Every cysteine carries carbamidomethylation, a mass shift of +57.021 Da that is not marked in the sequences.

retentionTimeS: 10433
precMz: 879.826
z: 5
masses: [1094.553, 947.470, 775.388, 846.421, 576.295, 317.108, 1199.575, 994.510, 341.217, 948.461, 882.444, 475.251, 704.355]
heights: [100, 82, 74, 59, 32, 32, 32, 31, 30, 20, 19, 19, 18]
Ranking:
1. LVQVYDYLSSLYQVGLDVTDEEGDAVSNDIFTAAQTEAQK [60%]
Neutral mass: 4394.094 Da
Annotated peaks: 475.251 is y4 | 576.295 is y5 | 704.355 is y6 | 775.388 is y7 | 846.421 is y8 | 947.470 is y9 | 1094.553 is y10 | 341.217 is b3 | 994.510 is b8 | 317.108 is internal SND

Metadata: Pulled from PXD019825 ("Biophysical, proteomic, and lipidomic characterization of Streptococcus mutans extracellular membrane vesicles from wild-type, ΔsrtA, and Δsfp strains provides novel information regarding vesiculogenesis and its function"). Species of origin: Streptococcus mutans serotype C. Sample conditions: material: cytoplasmic membrane; medium: Terleckyj defined medium; genotype: srtA deletion. The enzyme used for digestion was trypsin. Measurements were performed with Q Exactive HF as the instrument.